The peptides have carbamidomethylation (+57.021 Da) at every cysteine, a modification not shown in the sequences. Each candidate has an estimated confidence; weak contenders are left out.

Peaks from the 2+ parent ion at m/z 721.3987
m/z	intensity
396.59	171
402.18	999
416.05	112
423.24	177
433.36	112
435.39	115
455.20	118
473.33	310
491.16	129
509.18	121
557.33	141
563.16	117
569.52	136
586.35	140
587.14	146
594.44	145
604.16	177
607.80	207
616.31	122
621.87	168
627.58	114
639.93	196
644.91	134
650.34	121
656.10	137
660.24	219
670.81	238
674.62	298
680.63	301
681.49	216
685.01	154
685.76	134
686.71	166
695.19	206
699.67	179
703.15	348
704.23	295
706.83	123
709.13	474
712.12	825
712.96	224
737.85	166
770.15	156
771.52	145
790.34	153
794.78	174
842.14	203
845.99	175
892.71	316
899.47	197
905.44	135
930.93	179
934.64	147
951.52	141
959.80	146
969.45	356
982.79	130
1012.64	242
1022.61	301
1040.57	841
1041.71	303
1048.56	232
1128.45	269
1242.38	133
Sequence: SVNELEALLAPSAK 0.99
Modifications: none; Molecular formula: C63H108N16O22; Monoisotopic mass: 1440.7824 Da; Precursor mass error: +0.3 ppm; Matched intensity: 34%; Bond coverage: 5 of 13; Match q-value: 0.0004; Protein match: Uncharacterized protein (KP509_27G001700, A0A8T2RDC0); Residues whose order the peaks leave open: S1-E4, E6-L8, P11-K14
Peak assignments:
- y4, 402.18
- y5-H2O, 455.20
- y5, 473.33
- y6, 586.35
- precursor-H2O++, 712.12
- y9, 899.47
- b9-H2O, 951.52
- b9, 969.45
- y10, 1012.64
- b10-H2O, 1022.61
- b10, 1040.57
- b10 isotope, 1041.71

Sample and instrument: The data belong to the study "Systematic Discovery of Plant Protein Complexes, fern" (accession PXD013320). Species sampled: Ceratopteris richardii. Sample conditions: run type: fraction series; material: frond extract; extract: native extract, size exclusion chromatography. Proteins were digested with trypsin. Tandem mass spectra were obtained on Orbitrap Fusion. The fragment scans are low resolution (about ±0.5 m/z).